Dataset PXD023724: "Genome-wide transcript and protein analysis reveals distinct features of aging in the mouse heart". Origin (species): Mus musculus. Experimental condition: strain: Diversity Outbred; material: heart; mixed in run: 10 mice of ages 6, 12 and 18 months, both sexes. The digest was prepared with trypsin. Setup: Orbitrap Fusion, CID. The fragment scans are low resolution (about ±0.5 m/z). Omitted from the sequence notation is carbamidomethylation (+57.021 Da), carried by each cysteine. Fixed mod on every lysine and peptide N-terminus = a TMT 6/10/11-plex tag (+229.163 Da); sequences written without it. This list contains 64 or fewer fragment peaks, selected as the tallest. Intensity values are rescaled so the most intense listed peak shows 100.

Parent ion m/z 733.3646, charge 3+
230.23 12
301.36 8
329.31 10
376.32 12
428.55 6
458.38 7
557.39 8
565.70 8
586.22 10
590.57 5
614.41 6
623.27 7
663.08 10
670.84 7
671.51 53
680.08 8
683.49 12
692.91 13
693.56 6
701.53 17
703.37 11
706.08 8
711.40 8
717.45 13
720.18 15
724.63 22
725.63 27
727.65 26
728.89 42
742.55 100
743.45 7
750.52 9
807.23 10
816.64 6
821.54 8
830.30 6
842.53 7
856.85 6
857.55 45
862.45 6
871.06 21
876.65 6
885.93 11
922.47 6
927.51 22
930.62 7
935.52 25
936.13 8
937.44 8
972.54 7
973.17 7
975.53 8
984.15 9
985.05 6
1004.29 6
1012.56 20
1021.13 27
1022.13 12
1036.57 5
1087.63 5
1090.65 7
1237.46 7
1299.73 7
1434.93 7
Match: VVSAMVNCNDDQGVLLGR with a sodium ion in place of a proton (+21.982 Da) (unlocalised)
Confidence: 0.90
From protein: Protein-glutamine gamma-glutamyltransferase 2 (Tgm2, P21981)
Position in protein: 223-240
Organism: Mus musculus
Interpreted peaks:
230.23 12 ?
301.36 8 a1
329.31 10 b1
376.32 12 ?
428.55 6 ?
458.38 7 y4
557.39 8 y5
565.70 8 ?
586.22 10 ?
590.57 5 ?
614.41 6 y6
623.27 7 ?
663.08 10 ?
670.84 7 ?
671.51 53 b10++
680.08 8 ?
683.49 12 ?
692.91 13 ?
693.56 6 ?
701.53 17 ?
703.37 11 ?
706.08 8 ?
711.40 8 ?
717.45 13 b5
720.18 15 ?
724.63 22 ?
725.63 27 ?
727.65 26 prec-H2O+++
728.89 42 b11++
742.55 100 y7
743.45 7 y7 isotope
750.52 9 ?
807.23 10 y14++
816.64 6 b6
821.54 8 b13++
830.30 6 ?
842.53 7 y15++
856.85 6 ?
857.55 45 y8
862.45 6 ?
871.06 21 b14++
876.65 6 ?
885.93 11 y16++
922.47 6 ?
927.51 22 b15++
930.62 7 b7
935.52 25 y17++
936.13 8 ?
937.44 8 ?
972.54 7 ?
973.17 7 ?
975.53 8 ?
984.15 9 b16++
985.05 6 ?
1004.29 6 ?
1012.56 20 b17++
1021.13 27 ?
1022.13 12 ?
1036.57 5 ?
1087.63 5 ?
1090.65 7 b8
1237.46 7 ?
1299.73 7 ?
1434.93 7 ?